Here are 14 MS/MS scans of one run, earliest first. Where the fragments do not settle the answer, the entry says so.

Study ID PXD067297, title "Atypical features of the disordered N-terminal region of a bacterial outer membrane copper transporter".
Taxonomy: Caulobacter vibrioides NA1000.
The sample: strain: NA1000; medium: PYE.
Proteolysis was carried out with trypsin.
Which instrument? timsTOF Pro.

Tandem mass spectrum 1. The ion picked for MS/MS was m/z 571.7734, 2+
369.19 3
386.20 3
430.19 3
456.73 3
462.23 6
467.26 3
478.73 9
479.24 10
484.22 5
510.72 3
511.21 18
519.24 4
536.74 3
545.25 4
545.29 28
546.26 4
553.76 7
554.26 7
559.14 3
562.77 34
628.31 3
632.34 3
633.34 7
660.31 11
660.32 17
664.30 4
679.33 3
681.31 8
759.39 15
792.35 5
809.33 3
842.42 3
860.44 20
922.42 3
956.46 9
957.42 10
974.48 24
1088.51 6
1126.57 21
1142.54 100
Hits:
- GKFEGLGPDAK + an aluminium ion in place of three protons (+23.958 Da) (site open) | 40%
Assignments: {"b4": 462.23, "y5": 511.21, "parent-H2O++": 562.77, "b6": 632.34, "y7-NH3": 664.30, "y7": 681.31, "y8-H2O": 792.35, "y9": 957.42, "parent": 1142.54}

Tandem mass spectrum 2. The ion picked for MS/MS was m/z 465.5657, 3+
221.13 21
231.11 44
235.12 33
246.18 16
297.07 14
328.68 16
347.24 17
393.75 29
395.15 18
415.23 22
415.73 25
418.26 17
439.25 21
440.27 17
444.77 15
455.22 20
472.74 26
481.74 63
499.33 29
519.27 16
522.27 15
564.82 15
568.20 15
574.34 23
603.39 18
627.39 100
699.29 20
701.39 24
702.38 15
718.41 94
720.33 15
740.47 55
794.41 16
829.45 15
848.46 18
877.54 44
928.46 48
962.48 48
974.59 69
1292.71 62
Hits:
- EFGVDEN(+0.98)GKATVK | 75%
Assignments: {"y2": 246.18, "y8-H2O++": 415.23, "y4": 418.26, "y9-H2O++": 472.74, "y9++": 481.74, "y10-H2O++": 522.27, "y6": 603.39, "y7-NH3": 701.39, "y7": 718.41, "y8-H2O": 829.45, "y9": 962.48}

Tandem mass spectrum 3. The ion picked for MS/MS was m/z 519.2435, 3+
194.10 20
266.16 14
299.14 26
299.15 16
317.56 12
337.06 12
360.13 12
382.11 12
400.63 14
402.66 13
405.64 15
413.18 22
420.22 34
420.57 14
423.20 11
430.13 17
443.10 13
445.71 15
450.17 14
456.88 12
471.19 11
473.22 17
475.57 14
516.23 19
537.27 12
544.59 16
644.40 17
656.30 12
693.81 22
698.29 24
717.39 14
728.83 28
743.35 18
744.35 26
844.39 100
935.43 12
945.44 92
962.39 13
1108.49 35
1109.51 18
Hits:
- VAGGYYTTDGFS(-18.01)AHK | 15%
- VAGGYYTTD(-18.01)GFSAHK | 15%
The fragments leave the site open.
Assignments, assuming the first: {"y2-H2O": 266.16, "y9++": 473.22, "y14++": 728.83, "y7": 743.35, "y8": 844.39, "y9": 945.44, "y10": 1108.49}

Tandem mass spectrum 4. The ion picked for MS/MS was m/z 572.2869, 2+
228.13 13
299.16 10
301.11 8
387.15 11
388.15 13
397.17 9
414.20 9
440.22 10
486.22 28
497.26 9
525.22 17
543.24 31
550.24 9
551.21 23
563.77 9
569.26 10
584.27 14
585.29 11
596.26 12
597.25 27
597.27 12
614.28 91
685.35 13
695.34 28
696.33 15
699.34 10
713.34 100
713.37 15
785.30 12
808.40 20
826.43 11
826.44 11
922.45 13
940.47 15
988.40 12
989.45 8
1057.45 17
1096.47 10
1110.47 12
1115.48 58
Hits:
- QVAEDAVLNAN | 99%
Elemental formula: C47H78N14O19
Protein's organism: Caulobacter vibrioides
Termini: one end was not made by the enzyme
Stretches of unproven order: Q1-V2, A3-D5, A10-N11
Assignments: {"b2": 228.13, "y3-NH3": 301.11, "int(AEDA)": 387.15, "y4-NH3": 414.20, "b5": 543.24, "parent-NH3++": 563.77, "b6-H2O": 596.26, "b6-NH3": 597.25, "b6": 614.28, "a7": 685.35, "b7-H2O": 695.34, "b7": 713.34, "b8": 826.43, "b9-H2O": 922.45, "b9": 940.47}

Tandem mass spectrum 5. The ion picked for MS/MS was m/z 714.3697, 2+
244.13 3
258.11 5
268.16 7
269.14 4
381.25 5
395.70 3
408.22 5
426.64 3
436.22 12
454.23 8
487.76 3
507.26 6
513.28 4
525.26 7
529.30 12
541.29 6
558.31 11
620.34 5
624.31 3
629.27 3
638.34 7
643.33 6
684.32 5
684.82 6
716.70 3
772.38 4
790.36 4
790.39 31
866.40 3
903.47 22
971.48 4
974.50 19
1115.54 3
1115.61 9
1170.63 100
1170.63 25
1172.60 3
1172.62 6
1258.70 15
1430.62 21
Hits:
- Q(+0.98)QPVALC(+57.02)TPGVTR | 65%
- QQ(+0.98)PVALC(+57.02)TPGVTR | 20%
The fragments leave the site open.
Protein's organism: Caulobacter vibrioides
Assignments, assuming the first: {"b2": 258.11, "int(PVA)": 268.16, "int(PVAL)": 381.25, "y7++": 395.70, "b4-H2O": 436.22, "b4": 454.23, "y9++": 487.76, "b5-H2O": 507.26, "b5": 525.26, "y5": 529.30, "b6-H2O": 620.34, "b6": 638.34, "y7-H2O": 772.38, "y7": 790.39, "y8": 903.47, "y9": 974.50, "y11": 1170.63}

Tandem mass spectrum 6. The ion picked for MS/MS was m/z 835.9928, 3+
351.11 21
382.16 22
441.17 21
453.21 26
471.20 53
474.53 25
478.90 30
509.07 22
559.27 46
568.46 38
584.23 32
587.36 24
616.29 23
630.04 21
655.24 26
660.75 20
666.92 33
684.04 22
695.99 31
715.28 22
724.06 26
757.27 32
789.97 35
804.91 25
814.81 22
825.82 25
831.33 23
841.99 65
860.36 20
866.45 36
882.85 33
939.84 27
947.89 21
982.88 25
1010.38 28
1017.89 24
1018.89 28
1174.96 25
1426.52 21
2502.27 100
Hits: no reliable match

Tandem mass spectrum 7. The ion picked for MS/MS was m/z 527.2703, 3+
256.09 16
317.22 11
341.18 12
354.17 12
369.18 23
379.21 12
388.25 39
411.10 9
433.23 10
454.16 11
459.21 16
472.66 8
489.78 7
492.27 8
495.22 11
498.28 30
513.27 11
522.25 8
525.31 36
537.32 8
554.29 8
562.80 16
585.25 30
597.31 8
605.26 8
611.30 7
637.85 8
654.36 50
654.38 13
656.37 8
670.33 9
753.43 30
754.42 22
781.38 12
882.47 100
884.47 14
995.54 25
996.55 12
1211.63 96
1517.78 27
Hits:
- DT(-18.01)GLSEIEVEHAGLK | 45%
- D(-18.01)TGLSEIEVEHAGLK | 35%
- DTGLS(-18.01)EIEVEHAGLK | 10%
The fragments leave the site open.
Protein's organism: Caulobacter vibrioides
Assignments, assuming the first: {"b3": 256.09, "y3": 317.22, "a4": 341.18, "b4": 369.18, "int(HAGL)": 379.21, "y4": 388.25, "y8-NH3++": 433.23, "int(SEIE)": 459.21, "int(EVEH)": 495.22, "y9++": 498.28, "y5": 525.31, "y10-NH3++": 554.29, "y10++": 562.80, "b6": 585.25, "y11-H2O++": 597.31, "y6": 654.36, "y7": 753.43, "y8": 882.47, "y9": 995.54, "y11": 1211.63}

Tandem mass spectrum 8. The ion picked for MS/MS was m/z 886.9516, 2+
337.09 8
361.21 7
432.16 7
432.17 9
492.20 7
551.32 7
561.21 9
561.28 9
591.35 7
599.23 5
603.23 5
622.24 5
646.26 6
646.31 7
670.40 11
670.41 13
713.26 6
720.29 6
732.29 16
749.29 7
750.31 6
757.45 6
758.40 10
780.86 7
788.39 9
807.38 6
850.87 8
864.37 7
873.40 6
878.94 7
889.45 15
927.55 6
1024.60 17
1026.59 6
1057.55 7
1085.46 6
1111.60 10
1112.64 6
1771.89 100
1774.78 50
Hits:
- GAESSTESPGLSPVLDVK | 90%
Elemental formula: C75H125N19O30
Protein's organism: Caulobacter vibrioides
Termini: one end was not made by the enzyme
Stretches of unproven order: G1-E3, T6-S8, G10-L11, P13-L15, D16-K18
Assignments: {"y3": 361.21, "b5": 432.17, "y6": 670.41, "b8": 749.29, "y7": 757.45, "y15++": 758.40, "y9": 927.55, "y10": 1024.60, "b12-H2O": 1085.46}

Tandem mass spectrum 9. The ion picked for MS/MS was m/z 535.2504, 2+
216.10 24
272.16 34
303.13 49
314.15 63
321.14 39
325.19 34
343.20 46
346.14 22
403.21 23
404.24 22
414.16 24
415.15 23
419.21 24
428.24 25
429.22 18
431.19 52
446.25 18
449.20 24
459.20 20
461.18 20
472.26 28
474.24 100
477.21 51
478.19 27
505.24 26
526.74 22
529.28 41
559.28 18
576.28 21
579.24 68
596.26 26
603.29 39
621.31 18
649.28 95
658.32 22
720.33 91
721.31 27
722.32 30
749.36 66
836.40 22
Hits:
- MSLAAFQSNT | 99%
Elemental formula: C45H72N12O16S
Protein's organism: Caulobacter vibrioides
Termini: one end was not made by the enzyme
Stretches of unproven order: M1-A4, N9-T10
Assignments: {"y2-H2O": 216.10, "int(SLA)": 272.16, "y3-H2O": 303.13, "b3-H2O": 314.15, "y3": 321.14, "int(SLAA)": 343.20, "b4": 403.21, "y4-H2O": 431.19, "y4": 449.20, "b5": 474.24, "int(FQSN)": 477.21, "parent-NH3++": 526.74, "y5-NH3": 579.24, "y5": 596.26, "b6-H2O": 603.29, "b6": 621.31, "y6-H2O": 649.28, "y7-H2O": 720.33, "y7-NH3": 721.31, "b7": 749.36, "b8": 836.40}

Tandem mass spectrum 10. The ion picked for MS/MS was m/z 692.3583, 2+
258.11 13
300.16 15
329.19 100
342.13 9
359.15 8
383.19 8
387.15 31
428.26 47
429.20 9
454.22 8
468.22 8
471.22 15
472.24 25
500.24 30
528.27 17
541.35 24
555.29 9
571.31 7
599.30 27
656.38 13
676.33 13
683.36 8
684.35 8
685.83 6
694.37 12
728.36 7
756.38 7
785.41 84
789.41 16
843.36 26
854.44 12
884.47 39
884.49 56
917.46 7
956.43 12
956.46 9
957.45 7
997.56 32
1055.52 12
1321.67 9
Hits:
- AEGEIVEDLVPGR | 99%
Elemental formula: C59H98N16O22
Protein's organism: Caulobacter vibrioides
Termini: one end was not made by the enzyme
Stretches of unproven order: A1-G3, P11-R13
Assignments: {"b3": 258.11, "int(GEI)": 300.16, "y3": 329.19, "b4": 387.15, "y4": 428.26, "a5": 472.24, "b5": 500.24, "y5": 541.35, "y10-NH3++": 555.29, "a6": 571.31, "b6": 599.30, "y6": 656.38, "parent-H2O++": 683.36, "y7": 785.41, "b8": 843.36, "y8": 884.49, "b9": 956.46, "y9": 997.56, "b10": 1055.52}

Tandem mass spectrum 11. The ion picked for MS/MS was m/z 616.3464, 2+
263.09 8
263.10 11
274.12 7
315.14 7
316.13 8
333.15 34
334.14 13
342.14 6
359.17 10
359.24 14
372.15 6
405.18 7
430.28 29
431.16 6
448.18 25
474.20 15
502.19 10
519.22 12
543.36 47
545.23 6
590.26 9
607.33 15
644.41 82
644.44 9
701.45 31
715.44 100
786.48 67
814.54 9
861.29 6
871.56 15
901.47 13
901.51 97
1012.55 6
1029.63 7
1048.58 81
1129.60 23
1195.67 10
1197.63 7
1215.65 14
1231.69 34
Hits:
- SN(+0.98)GTGLGLALVTK | 90%
Elemental formula: C53H94N14O19
Protein's organism: Caulobacter vibrioides
Stretches of unproven order: S1-N2, G3-T4, L8-K13
Assignments: {"y6": 644.44, "y7": 701.45, "y8": 814.54, "y9": 871.56, "y11": 1029.63, "parent": 1231.69}

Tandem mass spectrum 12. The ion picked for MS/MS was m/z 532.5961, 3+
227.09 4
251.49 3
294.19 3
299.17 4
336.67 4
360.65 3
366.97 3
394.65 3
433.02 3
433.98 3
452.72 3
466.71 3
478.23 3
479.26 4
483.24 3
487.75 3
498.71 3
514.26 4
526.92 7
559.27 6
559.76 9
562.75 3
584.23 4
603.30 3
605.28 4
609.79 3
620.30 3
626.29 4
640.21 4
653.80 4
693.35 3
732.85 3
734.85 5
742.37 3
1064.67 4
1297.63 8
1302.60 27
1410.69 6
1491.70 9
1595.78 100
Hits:
- NALVIAGPEVDANFK plus a calcium ion in place of two protons (+37.947 Da), site not determined | 30%
Assignments: {"b3": 299.17, "y4": 479.26, "y9-H2O++": 498.71, "parent-NH3+++": 526.92, "y6": 693.35, "y14-NH3++": 732.85, "y12": 1297.63, "b13": 1302.60, "y13": 1410.69, "parent": 1595.78}

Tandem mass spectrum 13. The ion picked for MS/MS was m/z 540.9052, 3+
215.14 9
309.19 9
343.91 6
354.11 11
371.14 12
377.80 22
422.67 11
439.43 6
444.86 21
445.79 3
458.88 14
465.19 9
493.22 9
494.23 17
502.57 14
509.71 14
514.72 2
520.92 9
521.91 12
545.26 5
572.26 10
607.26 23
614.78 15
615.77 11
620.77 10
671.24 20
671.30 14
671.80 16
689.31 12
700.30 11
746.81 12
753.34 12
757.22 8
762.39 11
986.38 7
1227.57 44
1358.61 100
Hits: no confident match

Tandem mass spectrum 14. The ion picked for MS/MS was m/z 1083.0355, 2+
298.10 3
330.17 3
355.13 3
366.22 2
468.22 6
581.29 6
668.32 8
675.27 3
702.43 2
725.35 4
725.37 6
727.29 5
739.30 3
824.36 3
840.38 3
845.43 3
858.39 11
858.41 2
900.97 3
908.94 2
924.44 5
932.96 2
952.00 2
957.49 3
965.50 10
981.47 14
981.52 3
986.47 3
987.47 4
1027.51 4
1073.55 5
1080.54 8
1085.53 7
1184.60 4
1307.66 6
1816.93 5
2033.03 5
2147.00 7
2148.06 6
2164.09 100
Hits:
- NDQGTGTAIGAVVGAGAGSLIGC(+47.98)K | 40%
Assignments: {"y2": 298.10, "y3": 355.13, "y4": 468.22, "y5": 581.29, "y6": 668.32, "y7": 725.35, "b8-H2O": 727.29, "b9-H2O": 840.38, "b9": 858.39, "y10": 924.44, "y11": 981.47, "b11": 986.47, "b11 M+1": 987.47, "y12": 1080.54, "b12": 1085.53, "b13": 1184.60, "y15": 1307.66, "y23-H2O": 2033.03}